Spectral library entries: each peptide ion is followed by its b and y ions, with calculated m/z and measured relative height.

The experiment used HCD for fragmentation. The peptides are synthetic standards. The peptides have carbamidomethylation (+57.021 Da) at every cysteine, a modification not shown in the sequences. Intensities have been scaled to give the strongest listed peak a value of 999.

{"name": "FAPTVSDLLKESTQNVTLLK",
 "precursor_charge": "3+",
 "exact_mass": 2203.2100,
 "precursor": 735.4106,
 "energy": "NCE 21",
 "data": [[147.113, 62, "y1+"], [219.113, 390, "b2+"], [260.197, 16, "y2+"], [417.213, 16, "b4+"], [474.329, 17, "y4+"], [516.282, 34, "b5+"], [630.862, 32, "y11++"], [687.404, 49, "y12++"], [695.367, 24, "b13++"], [801.459, 33, "y14++"], [844.975, 190, "y15++"], [894.509, 132, "y16++"], [945.033, 118, "y17++"], [993.560, 999, "y18++"], [1029.078, 41, "y19++"], [1029.560, 47, "b19++"]]}

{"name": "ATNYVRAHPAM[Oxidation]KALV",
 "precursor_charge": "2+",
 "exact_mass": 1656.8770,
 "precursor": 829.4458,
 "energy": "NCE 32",
 "data": [[287.135, 51, "b3+"], [430.302, 99, "y4+"], [450.198, 38, "b4+"], [457.236, 112, "b8++"], [541.281, 222, "b10++"], [614.798, 197, "b11++"], [678.846, 414, "b12++"], [705.368, 694, "b6+"], [714.364, 548, "b13++"], [745.428, 144, "y7+"], [770.906, 364, "b14++"], [776.405, 55, "b7+"], [913.464, 999, "b8+"], [1010.517, 51, "b9+"], [1081.554, 188, "b10+"], [1228.589, 59, "b11+"]]}

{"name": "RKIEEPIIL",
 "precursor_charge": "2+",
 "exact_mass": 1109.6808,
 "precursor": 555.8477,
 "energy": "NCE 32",
 "data": [[132.102, 57, "y1+"], [245.186, 335, "y2+"], [285.203, 5, "b2+"], [328.690, 29, "b5++"], [377.216, 691, "b6++"], [398.287, 23, "b3+"], [433.758, 977, "b7++"], [455.323, 23, "y4+"], [490.300, 179, "b8++"], [527.330, 87, "b4+"], [656.373, 367, "b5+"], [753.425, 75, "b6+"], [866.509, 999, "b7+"], [979.594, 104, "b8+"]]}

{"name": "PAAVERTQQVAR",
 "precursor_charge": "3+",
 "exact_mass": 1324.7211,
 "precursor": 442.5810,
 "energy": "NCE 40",
 "data": [[169.097, 216, "b2+"], [175.119, 354, "y1+"], [240.134, 66, "b3+"], [246.156, 69, "y2+"], [345.224, 43, "y3+"], [351.698, 29, "y6++"], [429.749, 136, "y7++"], [468.245, 14, "b5+"], [473.283, 43, "y4+"], [494.270, 56, "y8++"], [543.804, 121, "y9++"], [579.323, 620, "y10++"], [601.342, 67, "y5+"], [614.841, 999, "y11++"], [702.389, 156, "y6+"]]}

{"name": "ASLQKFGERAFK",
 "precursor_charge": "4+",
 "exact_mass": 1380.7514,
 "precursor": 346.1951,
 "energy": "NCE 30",
 "data": [[147.113, 539, "y1+"], [159.076, 141, "b2+"], [183.113, 121, "y3++"], [261.163, 49, "y4++"], [294.181, 105, "y2+"], [354.195, 256, "y6++"], [408.568, 145, "y10+++"], [427.730, 609, "y7++"], [437.579, 195, "y11+++"], [491.777, 494, "y8++"], [521.319, 114, "y4+"], [555.806, 230, "y9++"], [650.362, 53, "y5+"], [707.383, 585, "y6+"], [854.452, 999, "y7+"], [982.547, 93, "y8+"]]}

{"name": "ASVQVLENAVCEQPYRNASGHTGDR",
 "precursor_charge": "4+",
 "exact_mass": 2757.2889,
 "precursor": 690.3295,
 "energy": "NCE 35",
 "data": [[159.076, 145, "b2+"], [175.119, 404, "y1+"], [258.145, 101, "b3+"], [386.203, 163, "b4+"], [444.213, 39, "y12+++"], [448.215, 73, "y4+"], [485.272, 68, "b5+"], [535.758, 57, "y10++"], [583.257, 58, "y15+++"], [585.274, 35, "y5+"], [616.280, 51, "y16+++"], [617.290, 70, "y11++"], [642.295, 90, "y6+"], [665.816, 551, "y12++"], [729.327, 112, "y7+"], [729.845, 285, "y13++"], [794.367, 266, "y14++"], [874.382, 999, "y15++"], [912.479, 51, "b9+"], [923.916, 515, "y16++"], [959.435, 314, "y17++"], [1016.456, 393, "y18++"], [1080.977, 182, "y19++"], [1137.519, 159, "y20++"]]}

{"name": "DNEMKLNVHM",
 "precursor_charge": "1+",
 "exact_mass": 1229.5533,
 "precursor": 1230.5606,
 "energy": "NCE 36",
 "data": [[230.077, 288, "b2+"], [287.117, 502, "y2+"], [359.120, 999, "b3+"], [386.186, 74, "y3+"], [490.160, 237, "b4+"], [500.229, 202, "y4+"], [613.313, 233, "y5+"], [618.255, 70, "b5+"], [731.339, 418, "b6+"], [741.408, 101, "y6+"], [845.382, 279, "b7+"], [872.448, 55, "y7+"], [944.451, 176, "b8+"], [1001.491, 11, "y8+"], [1081.510, 153, "b9+"], [1115.534, 49, "y9+"]]}

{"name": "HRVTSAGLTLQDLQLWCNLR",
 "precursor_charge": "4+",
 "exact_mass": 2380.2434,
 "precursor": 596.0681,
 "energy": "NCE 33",
 "data": [[175.119, 138, "y1+"], [355.191, 73, "b7++"], [374.682, 49, "y5++"], [402.246, 80, "y3+"], [411.733, 151, "b8++"], [427.230, 31, "b12+++"], [462.257, 412, "b9++"], [494.283, 28, "b4+"], [518.799, 91, "b10++"], [562.277, 389, "y4+"], [581.315, 34, "b5+"], [582.828, 123, "b11++"], [640.341, 999, "b12++"], [652.353, 101, "b6+"], [696.883, 147, "b13++"], [709.374, 83, "b7+"], [748.356, 674, "y5+"], [760.913, 165, "b14++"], [780.404, 77, "y12++"], [817.455, 51, "b15++"], [822.458, 189, "b8+"], [861.440, 442, "y6+"], [865.456, 45, "y14++"], [923.506, 82, "b9+"], [989.499, 227, "y7+"], [990.510, 136, "b17++"], [1036.590, 56, "b10+"]]}

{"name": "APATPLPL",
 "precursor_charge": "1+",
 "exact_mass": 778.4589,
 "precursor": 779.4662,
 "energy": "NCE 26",
 "data": [[169.097, 36, "b2+"], [229.155, 650, "y2+"], [240.134, 22, "b3+"], [341.182, 286, "b4+"], [342.239, 22, "y3+"], [438.235, 61, "b5+"], [439.292, 581, "y4+"], [540.339, 111, "y5+"], [551.319, 999, "b6+"], [611.376, 10, "y6+"], [648.372, 29, "b7+"], [708.429, 56, "y7+"]]}

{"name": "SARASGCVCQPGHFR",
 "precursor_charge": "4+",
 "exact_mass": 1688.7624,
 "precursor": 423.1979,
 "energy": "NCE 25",
 "data": [[159.076, 57, "b2+"], [175.119, 70, "y1+"], [230.127, 26, "y3++"], [237.127, 30, "b5++"], [265.638, 42, "b6++"], [301.141, 84, "y7+++"], [307.164, 186, "y5++"], [315.178, 41, "b3+"], [322.187, 78, "y2+"], [334.164, 93, "y8+++"], [345.653, 154, "b7++"], [371.193, 59, "y6++"], [386.215, 61, "b4+"], [387.508, 45, "y9+++"], [451.208, 784, "y7++"], [459.246, 66, "y3+"], [473.247, 126, "b5+"], [500.743, 512, "y8++"], [511.238, 136, "y13+++"], [516.268, 60, "y4+"], [530.268, 353, "b6+"], [534.917, 80, "y14+++"], [580.758, 87, "y9++"], [609.269, 70, "y10++"], [613.320, 999, "y5+"], [690.299, 456, "b7+"], [741.379, 107, "y6+"], [789.367, 73, "b8+"], [901.410, 49, "y7+"]]}

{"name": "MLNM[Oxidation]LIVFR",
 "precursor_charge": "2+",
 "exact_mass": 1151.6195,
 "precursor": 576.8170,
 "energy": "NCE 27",
 "data": [[175.119, 240, "y1+"], [245.132, 357, "b2+"], [322.187, 279, "y2+"], [359.175, 185, "b3+"], [397.733, 60, "y6++"], [421.256, 549, "y3+"], [454.755, 370, "y7++"], [506.210, 141, "b4+"], [511.297, 183, "y8++"], [534.340, 551, "y4+"], [619.294, 108, "b5+"], [647.424, 509, "y5+"], [732.378, 92, "b6+"], [794.459, 273, "y6+"], [908.502, 999, "y7+"], [1021.586, 175, "y8+"]]}

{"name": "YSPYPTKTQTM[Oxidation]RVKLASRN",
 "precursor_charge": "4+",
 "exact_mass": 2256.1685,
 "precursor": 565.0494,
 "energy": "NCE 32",
 "data": [[133.061, 68, "y1+"], [251.103, 94, "b2+"], [348.155, 8, "b3+"], [376.194, 5, "y3+"], [447.231, 9, "y4+"], [472.293, 4, "y8++"], [474.261, 11, "y12+++"], [516.959, 19, "y13+++"], [545.811, 8, "y9++"], [550.642, 50, "y14+++"], [560.315, 17, "y5+"], [582.993, 999, "y15+++"], [596.335, 14, "y10++"], [637.347, 178, "y16+++"], [660.364, 24, "y11++"], [669.698, 210, "y17+++"], [698.709, 84, "y18+++"], [710.888, 65, "y12++"], [774.936, 41, "y13++"], [825.459, 49, "y14++"], [873.986, 244, "y15++"], [955.517, 16, "y16++"]]}

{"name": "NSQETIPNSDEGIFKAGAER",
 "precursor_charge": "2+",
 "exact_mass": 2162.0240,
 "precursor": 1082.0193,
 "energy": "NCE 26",
 "data": [[175.119, 50, "y1+"], [330.141, 59, "b3+"], [432.220, 62, "y4+"], [459.183, 115, "b4+"], [503.257, 118, "y5+"], [560.231, 181, "b5+"], [631.352, 56, "y6+"], [673.315, 249, "b6+"], [745.865, 200, "y14++"], [778.421, 87, "y7+"], [802.407, 46, "y15++"], [852.931, 80, "y16++"], [917.453, 24, "y17++"], [948.526, 77, "y9+"], [981.482, 15, "y18++"], [1024.998, 61, "y19++"], [1077.569, 172, "y10+"], [1086.470, 21, "b10+"], [1192.596, 36, "y11+"], [1279.628, 24, "y12+"], [1385.618, 13, "b13+"], [1490.723, 999, "y14+"], [1603.807, 45, "y15+"]]}